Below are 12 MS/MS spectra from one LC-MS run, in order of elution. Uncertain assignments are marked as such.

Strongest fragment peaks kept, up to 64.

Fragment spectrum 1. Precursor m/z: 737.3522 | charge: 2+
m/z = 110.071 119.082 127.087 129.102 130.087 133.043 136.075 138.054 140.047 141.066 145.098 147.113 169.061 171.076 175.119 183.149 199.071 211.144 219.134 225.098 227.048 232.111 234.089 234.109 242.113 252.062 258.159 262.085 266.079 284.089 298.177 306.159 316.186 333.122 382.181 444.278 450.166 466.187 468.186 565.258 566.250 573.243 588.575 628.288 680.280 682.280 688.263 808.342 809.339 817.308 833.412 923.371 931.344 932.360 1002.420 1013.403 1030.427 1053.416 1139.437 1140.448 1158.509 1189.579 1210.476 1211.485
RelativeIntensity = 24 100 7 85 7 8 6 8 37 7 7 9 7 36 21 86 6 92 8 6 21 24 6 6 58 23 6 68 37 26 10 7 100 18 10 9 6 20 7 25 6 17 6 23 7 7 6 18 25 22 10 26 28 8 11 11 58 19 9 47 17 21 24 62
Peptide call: GQSHYDENVKPLS [99%]
Formula: C63H96N18O23; Monoisotopic mass: 1472.6896 Da; Precursor mass error: +0.2 ppm; Bond coverage: 7 of 12; Taxon: Nematostella vectensis; Measured neutral mass: 1472.690 Da
Peak identities:
ion	m/z
immonium H	110.071
immonium Y	136.075
b2-NH3	169.061
y2	219.134
y3-H2O	298.177
y3	316.186
y4	444.278
b8++	466.187
b5	573.243
b11++	628.288
b6	688.263
b7	817.308
b8	931.344
a9	1002.420
b9-NH3	1013.403
b9	1030.427
b10	1158.509

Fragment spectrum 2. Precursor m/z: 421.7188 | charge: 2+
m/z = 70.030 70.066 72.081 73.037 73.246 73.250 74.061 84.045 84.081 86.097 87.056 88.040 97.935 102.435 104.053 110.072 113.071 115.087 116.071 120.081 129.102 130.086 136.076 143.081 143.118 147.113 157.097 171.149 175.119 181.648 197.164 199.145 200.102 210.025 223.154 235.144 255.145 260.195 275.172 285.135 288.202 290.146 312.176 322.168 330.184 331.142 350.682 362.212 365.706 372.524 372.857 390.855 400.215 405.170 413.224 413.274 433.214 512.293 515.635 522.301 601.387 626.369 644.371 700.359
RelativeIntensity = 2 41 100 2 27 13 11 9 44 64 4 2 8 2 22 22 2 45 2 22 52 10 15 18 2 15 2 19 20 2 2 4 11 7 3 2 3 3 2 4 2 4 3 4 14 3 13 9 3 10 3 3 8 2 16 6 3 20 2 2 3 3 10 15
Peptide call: (carb)-VGMVTHR [85%]
Formula: C34H59N13O10S; Monoisotopic mass: 841.4229 Da; Precursor mass error: +0.2 ppm; Bond coverage: 6 of 6; Taxon: Nematostella vectensis; Measured neutral mass: 841.423 Da
Peak identities:
ion	m/z
immonium V	72.081
immonium T	74.061
immonium M	104.053
immonium H	110.072
a1	115.087
b1	143.081
y1	175.119
b2	200.102
y2	312.176
y5++	322.168
b3	331.142
y6++	350.682
y3	413.224
y4	512.293
y6	700.359

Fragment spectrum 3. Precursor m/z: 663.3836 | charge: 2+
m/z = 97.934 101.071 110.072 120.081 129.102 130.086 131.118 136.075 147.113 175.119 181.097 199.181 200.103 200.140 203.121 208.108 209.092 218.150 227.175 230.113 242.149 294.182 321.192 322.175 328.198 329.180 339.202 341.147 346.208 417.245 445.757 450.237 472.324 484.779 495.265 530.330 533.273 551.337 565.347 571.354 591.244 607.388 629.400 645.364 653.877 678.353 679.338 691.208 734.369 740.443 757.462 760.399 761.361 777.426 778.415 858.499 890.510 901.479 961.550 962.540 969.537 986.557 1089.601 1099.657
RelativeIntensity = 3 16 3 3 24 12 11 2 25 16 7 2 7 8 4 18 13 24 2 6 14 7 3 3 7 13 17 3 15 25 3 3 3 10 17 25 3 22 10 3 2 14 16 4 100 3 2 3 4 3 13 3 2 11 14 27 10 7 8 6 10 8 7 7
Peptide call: QPIQTQVLAQAK picked at isotope +1 [99%]
Formula: C58H101N17O18; Monoisotopic mass: 1323.7510 Da; Bond coverage: 10 of 11; Taxon: Nematostella vectensis; Measured neutral mass: 1324.753 Da (M+1 peak)
Peak identities:
ion	m/z
a1	101.071
y1-H2O	129.102
y1-NH3	130.086
y1	147.113
internal AQ	200.103
y2-H2O	200.140
b2-H2O	208.108
b2-NH3	209.092
y2	218.150
internal QT	230.113
internal IQ	242.149
b3-H2O	321.192
b3-NH3	322.175
y3-H2O	328.198
y3-NH3	329.180
b3	339.202
y3	346.208
y4	417.245
b4-NH3	450.237
y9-H2O++	484.779
y5	530.330
y6	629.400
precursor-H2O++	653.877
b6-H2O	678.353
b6-NH3	679.338
y7	757.462
b7-H2O	777.426
b7-NH3	778.415
y8	858.499
b8-H2O	890.510
b9-H2O	961.550
b9-NH3	962.540
y9-NH3	969.537
y9	986.557
b10-H2O	1089.601
y10	1099.657

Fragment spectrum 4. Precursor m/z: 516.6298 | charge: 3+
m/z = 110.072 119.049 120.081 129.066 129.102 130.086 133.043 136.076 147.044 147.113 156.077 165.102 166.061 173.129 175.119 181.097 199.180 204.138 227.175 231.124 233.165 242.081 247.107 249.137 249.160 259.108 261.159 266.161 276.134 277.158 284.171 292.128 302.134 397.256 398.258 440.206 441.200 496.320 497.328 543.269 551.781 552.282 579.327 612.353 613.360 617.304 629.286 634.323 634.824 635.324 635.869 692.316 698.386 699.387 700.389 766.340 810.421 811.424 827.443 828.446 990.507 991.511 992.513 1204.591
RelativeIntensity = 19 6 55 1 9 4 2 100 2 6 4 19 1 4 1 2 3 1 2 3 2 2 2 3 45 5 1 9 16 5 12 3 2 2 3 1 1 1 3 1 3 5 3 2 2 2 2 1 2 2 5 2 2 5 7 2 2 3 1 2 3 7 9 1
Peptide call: YLLGTAIARPC(cam)IAK picked at isotope +1 [40%]
Measured neutral mass: 1546.868 Da (M+1 peak)
Peak identities:
ion	m/z
y1-H2O	129.102
y1-NH3	130.086
immonium C(cam)	133.043
immonium Y	136.076
y1	147.113
a2	249.160
b2	277.158
y11++	579.327
y12++	635.869

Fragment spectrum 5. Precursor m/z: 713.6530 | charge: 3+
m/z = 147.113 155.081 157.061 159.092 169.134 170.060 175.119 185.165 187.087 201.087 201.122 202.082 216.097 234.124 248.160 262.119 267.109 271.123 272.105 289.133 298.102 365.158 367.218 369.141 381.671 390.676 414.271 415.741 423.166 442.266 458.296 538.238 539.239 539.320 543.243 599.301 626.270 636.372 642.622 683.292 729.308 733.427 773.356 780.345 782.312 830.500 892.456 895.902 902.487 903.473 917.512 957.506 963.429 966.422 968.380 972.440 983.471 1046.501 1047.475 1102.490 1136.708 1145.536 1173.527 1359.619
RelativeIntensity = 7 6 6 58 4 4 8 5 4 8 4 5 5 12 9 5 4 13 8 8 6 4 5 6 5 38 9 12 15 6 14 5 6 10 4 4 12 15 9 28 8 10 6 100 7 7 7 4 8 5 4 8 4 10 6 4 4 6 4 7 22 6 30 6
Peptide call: (cam)-GSGYTLHGTNGAWPGSGFC(cam)R [25%]; alternatively GSGYTLH(cam)GTNGAWPGSGFC(cam)R [15%]
The fragments leave the site open.
Measured neutral mass: 2137.937 Da
Peak identities under the best match:
ion	m/z
internal PG	155.081
immonium W	159.092
y1	175.119
b2	202.082
internal TN	216.097
y7-H2O++	381.671
y7++	390.676
y4	539.239
y5	626.270
y6	683.292
b7	773.356
y7	780.345
y8	966.422
b11	1102.490
a12	1145.536
b12	1173.527

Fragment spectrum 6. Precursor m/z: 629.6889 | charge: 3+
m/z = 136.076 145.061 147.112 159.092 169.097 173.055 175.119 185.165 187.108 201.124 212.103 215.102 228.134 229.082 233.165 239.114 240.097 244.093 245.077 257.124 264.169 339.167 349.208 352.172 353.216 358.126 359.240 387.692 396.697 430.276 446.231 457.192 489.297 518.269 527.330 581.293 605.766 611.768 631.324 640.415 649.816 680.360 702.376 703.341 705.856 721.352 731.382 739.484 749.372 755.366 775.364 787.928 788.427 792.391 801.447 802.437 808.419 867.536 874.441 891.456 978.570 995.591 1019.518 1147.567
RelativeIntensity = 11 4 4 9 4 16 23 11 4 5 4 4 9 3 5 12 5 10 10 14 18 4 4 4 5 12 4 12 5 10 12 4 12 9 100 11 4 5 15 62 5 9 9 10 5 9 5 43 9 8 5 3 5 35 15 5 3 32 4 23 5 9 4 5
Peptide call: NPPPDVTAVQQVLPAIAR picked at isotope +1 [99%]
Formula: C84H140N24O25; Monoisotopic mass: 1885.0421 Da; Bond coverage: 11 of 17; Taxon: Nematostella vectensis; Measured neutral mass: 1886.045 Da (M+1 peak)
Peak identities:
ion	m/z
internal PA	169.097
y1	175.119
internal DV-CO	187.108
internal VT	201.124
b2	212.103
internal DV	215.102
internal VQ	228.134
internal QQ	257.124
y5++	264.169
internal PAIA	353.216
y3	359.240
y4	430.276
y5	527.330
internal PPDVTA	581.293
y6	640.415
b7-H2O	703.341
b7	721.352
y7	739.484
b8-NH3	775.364
b8	792.391
y8	867.536
b9	891.456
y9-NH3	978.570
y9	995.591
b10	1019.518
b11	1147.567

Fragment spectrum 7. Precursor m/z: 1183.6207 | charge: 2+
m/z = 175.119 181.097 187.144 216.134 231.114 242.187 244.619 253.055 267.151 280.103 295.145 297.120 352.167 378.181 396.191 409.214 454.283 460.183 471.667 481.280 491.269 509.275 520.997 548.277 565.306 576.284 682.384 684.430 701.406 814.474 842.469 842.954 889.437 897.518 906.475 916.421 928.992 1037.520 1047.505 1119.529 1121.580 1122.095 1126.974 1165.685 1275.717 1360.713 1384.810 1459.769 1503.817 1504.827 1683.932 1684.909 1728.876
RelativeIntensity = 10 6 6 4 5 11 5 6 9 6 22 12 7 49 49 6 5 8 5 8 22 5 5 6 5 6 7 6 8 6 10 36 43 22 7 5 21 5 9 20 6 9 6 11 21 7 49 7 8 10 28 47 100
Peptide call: FFTIKPGDVVITGTPPGVGC(cam)FR picked at isotope +1 [90%]
Formula: C110H169N27O29S; Monoisotopic mass: 2364.2300 Da; Bond coverage: 9 of 21; Taxon: Nematostella vectensis; Measured neutral mass: 2365.227 Da (M+1 peak)
Peak identities:
ion	m/z
y1	175.119
internal IK	242.187
a2	267.151
b2	295.145
b3-H2O	378.181
b3	396.191
a4	481.280
b4-H2O	491.269
b4	509.275
y8	889.437
b8	906.475
y18++	928.992
y10	1047.505
y13	1360.713
y14	1459.769
y17	1728.876

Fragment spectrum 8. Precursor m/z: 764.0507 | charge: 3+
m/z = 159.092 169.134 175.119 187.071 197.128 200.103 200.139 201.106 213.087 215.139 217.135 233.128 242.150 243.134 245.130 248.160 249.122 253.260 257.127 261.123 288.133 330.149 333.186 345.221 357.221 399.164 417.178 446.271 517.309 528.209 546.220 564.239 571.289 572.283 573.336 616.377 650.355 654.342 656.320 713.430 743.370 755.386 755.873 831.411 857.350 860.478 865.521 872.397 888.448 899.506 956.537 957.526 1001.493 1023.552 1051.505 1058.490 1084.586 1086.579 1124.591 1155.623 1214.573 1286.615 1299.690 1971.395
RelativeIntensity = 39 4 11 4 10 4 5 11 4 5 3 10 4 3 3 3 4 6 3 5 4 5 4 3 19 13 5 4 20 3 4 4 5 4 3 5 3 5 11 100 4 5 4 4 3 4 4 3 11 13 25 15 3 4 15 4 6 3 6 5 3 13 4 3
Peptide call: EGFTEPTMIQAQGWPVALTGR picked at isotope +1 [99%]
Formula: C102H157N27O31S; Monoisotopic mass: 2288.1260 Da; Bond coverage: 12 of 20; Taxon: Nematostella vectensis; Measured neutral mass: 2289.130 Da (M+1 peak)
Peak identities:
ion	m/z
immonium W	159.092
internal PV-CO	169.134
y1	175.119
b2	187.071
internal PV	197.128
internal QA	200.103
internal LT	215.139
internal MI-CO	217.135
internal IQ	242.150
internal MI	245.130
internal FT	249.122
internal AQG	257.127
internal PTM	330.149
y3	333.186
y7++	357.221
b4-H2O	417.178
y4	446.271
y5	517.309
b5-H2O	546.220
b5	564.239
internal PTMIQ	571.289
y6	616.377
y7	713.430
y8	899.506
y9	956.537
y10	1084.586
y11	1155.623

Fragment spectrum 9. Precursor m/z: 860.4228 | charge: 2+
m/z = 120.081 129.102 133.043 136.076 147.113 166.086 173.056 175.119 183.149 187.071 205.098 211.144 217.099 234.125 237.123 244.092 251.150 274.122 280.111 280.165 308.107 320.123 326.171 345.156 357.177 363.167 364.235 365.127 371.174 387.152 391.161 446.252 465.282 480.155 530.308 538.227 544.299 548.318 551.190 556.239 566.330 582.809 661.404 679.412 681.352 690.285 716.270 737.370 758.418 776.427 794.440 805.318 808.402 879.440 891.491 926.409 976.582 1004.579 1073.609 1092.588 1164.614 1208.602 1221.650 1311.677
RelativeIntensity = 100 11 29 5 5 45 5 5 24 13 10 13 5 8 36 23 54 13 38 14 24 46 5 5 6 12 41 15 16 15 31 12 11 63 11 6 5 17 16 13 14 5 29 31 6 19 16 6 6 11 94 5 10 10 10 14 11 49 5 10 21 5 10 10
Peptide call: LHLTTIDPIC(cam)FGDAF [99%]
Formula: C79H118N18O23S; Monoisotopic mass: 1718.8338 Da; Precursor mass error: -1.6 ppm; Bond coverage: 12 of 14; Taxon: Nematostella vectensis; Measured neutral mass: 1718.831 Da
Peak identities:
ion	m/z
immonium F	120.081
immonium C(cam)	133.043
y1	166.086
internal GD	173.056
internal PI-CO	183.149
internal DA	187.071
internal FG	205.098
internal PI	211.144
y2	237.123
internal GDA	244.092
b2	251.150
internal IC(cam)	274.122
internal C(cam)F-CO	280.111
internal C(cam)F	308.107
internal FGD	320.123
internal IDP	326.171
b3	364.235
internal C(cam)FG	365.127
internal PIC(cam)	371.174
y4-H2O	391.161
b8++	446.252
b4	465.282
internal C(cam)FGD	480.155
y5-H2O	538.227
b5-H2O	548.318
y5	556.239
b5	566.330
b10++	582.809
b6-H2O	661.404
b6	679.412
y6	716.270
b7-H2O	776.427
b7	794.440
b8	891.491
y8	926.409
a9	976.582
b9	1004.579
b10	1164.614
b11	1311.677

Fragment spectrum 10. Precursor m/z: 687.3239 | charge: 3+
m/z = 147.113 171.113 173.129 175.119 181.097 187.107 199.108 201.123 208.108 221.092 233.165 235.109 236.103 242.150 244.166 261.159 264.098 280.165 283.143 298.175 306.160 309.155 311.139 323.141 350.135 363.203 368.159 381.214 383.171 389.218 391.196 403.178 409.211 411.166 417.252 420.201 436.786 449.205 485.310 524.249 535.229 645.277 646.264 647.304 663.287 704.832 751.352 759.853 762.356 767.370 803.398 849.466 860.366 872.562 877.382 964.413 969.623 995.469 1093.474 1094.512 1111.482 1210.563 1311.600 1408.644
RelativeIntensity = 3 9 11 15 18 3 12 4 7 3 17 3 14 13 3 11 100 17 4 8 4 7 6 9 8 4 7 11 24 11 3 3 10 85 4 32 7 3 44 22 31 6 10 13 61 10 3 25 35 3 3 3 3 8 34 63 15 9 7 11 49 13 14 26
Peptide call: (carb)-GYFIQPTVFSDVQDNMR [90%]
Formula: C91H134N24O29S; Monoisotopic mass: 2058.9469 Da; Precursor mass error: +1.4 ppm; Bond coverage: 14 of 16; Taxon: Nematostella vectensis; Measured neutral mass: 2058.950 Da
Peak identities:
ion	m/z
internal PT-CO	171.113
internal TV-CO	173.129
y1	175.119
internal PT-H2O	181.097
internal PT	199.108
internal TV	201.123
internal FI-CO	233.165
internal FS	235.109
a2	236.103
internal IQ	242.150
internal FI	261.159
b2	264.098
internal PTV-H2O	280.165
internal YF-CO	283.143
internal PTV	298.175
y2	306.160
internal YF	311.139
y5-H2O++	323.141
internal FSD	350.135
a3	383.171
internal FIQ	389.218
y3-NH3	403.178
b3	411.166
y3	420.201
internal VFSD	449.205
b4	524.249
y4	535.229
y5-H2O	645.277
y5-NH3	646.264
y11-H2O++	647.304
y5	663.287
y12++	704.832
y13-H2O++	759.853
y6	762.356
y7	877.382
y8	964.413
y9-H2O	1093.474
y9	1111.482
y11	1311.600
y12	1408.644

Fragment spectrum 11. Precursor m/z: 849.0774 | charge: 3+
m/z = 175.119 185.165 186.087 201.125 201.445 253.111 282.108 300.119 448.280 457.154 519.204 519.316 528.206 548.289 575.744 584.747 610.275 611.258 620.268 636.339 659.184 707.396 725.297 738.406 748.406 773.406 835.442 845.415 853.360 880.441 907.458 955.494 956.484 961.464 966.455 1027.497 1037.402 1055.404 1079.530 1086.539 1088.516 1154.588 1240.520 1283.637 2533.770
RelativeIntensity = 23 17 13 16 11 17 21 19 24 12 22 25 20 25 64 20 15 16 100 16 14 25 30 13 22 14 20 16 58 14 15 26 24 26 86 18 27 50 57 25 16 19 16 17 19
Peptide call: HWEEDADATLALIILQDQFC(cam)R picked at isotope +1 [90%]
Formula: C112H170N30O36S; Monoisotopic mass: 2543.2115 Da; Bond coverage: 9 of 20; Taxon: Nematostella vectensis; Measured neutral mass: 2544.210 Da (M+1 peak)
Peak identities:
ion	m/z
y1	175.119
b9-H2O++	519.204
b9++	528.206
b10-H2O++	575.744
b10++	584.747
y4	610.275
b11-H2O++	611.258
b11++	620.268
y5	725.297
y6	853.360
y7	966.455
b9-H2O	1037.402
b9	1055.404
y8	1079.530

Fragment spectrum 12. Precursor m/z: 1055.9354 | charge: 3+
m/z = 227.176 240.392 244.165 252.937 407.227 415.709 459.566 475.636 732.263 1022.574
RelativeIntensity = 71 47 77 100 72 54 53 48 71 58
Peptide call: IILAEGFLTADIVLSTLQNVFEGLVVYPK picked at isotope +3 [50%]
Measured neutral mass: 3164.784 Da (M+3 peak)
Peak identities:
ion	m/z
b2	227.176
y2	244.165
y3	407.227

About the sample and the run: The origin of the sample is Nematostella vectensis. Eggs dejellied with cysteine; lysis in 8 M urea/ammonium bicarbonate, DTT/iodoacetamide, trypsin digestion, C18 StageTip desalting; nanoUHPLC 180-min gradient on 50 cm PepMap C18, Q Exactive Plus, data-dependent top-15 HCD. Protease used: trypsin. Method used for fragmentation: HCD.